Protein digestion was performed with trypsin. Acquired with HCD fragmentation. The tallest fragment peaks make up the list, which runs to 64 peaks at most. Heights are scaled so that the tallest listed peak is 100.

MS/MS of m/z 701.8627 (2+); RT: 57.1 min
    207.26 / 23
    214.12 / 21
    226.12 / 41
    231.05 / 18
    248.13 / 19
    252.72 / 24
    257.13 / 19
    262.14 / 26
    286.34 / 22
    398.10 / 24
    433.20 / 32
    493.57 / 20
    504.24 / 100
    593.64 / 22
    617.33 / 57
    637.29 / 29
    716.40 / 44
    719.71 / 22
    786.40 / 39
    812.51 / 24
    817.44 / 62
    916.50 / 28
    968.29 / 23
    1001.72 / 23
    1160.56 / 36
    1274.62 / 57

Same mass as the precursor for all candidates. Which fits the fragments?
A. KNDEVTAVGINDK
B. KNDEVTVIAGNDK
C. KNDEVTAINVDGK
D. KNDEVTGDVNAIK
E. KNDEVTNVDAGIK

Choice B (KNDEVTVIAGNDK).

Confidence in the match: 99%
Fragment assignments: 226.12 = b_2-NH3, 262.14 = y_2, 433.20 = y_4, 504.24 = y_5, 617.33 = y_6, 716.40 = y_7, 786.40 = b_7, 817.44 = y_8, 916.50 = y_9, 1160.56 = y_11, 1274.62 = y_12